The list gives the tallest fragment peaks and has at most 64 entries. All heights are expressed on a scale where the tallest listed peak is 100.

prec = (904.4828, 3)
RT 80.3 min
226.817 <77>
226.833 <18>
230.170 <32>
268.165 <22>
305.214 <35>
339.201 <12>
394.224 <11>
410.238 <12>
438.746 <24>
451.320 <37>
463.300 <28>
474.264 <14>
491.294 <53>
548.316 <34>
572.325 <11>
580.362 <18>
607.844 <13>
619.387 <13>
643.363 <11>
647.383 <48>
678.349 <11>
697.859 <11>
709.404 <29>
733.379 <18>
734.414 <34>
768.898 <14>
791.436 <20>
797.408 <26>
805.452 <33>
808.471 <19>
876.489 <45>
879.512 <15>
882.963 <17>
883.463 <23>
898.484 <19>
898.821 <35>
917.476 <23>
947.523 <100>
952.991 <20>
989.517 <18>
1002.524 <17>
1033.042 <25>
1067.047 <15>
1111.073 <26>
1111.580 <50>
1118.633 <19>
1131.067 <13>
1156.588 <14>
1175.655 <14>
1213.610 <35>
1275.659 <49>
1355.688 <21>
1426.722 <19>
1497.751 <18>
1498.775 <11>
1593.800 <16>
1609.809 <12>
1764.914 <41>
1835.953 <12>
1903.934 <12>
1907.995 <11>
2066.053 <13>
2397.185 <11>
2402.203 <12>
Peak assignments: no ion series assigned
Ranking: none found

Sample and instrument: Proteins were cut into peptides with trypsin. The peptides were measured on Orbitrap Fusion Lumos.